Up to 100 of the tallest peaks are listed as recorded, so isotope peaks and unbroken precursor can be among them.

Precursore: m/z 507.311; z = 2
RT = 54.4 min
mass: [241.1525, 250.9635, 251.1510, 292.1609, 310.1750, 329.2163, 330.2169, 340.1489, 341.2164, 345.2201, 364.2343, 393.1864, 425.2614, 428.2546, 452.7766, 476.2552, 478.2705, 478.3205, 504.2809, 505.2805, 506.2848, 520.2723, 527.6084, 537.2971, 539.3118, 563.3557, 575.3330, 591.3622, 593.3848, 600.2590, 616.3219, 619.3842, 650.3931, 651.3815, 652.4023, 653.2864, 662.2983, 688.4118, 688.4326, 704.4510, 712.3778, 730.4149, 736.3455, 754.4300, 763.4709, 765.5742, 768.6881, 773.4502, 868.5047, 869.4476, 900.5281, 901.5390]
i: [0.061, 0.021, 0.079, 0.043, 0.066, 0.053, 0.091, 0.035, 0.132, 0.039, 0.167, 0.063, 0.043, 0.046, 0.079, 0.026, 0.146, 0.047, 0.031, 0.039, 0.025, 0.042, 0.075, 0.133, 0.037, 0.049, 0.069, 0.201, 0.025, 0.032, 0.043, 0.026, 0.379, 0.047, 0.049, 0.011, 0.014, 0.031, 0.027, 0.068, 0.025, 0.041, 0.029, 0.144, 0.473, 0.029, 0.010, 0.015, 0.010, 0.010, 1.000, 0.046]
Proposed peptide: IHIINLYK (99%)
PTMs: none
Formula: C49H80N12O11
Intensity explained: 62%
Cleavages seen: 6 of 7
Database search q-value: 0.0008
From protein: Small ribosomal subunit protein uS2 (rpsB, A5FJG9)
Protein positions: 39-46
Cleavage: one end was not made by the enzyme
Peak assignments:
251.1510 b2
310.1750 y2
341.2164 IIN internal
364.2343 b3
504.2809 INLY internal
520.2723 y4-NH3
537.2971 y4
591.3622 b5
650.3931 y5
704.4510 b6
763.4709 y6
900.5281 y7
901.5390 y7 M+1

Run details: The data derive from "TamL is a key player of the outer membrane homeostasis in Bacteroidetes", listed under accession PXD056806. In terms of species, the sample is from Flavobacterium johnsoniae. Experimental condition: medium: CYE medium. Peptides were produced with trypsin as the protease. The measurements were made on timsTOF Pro.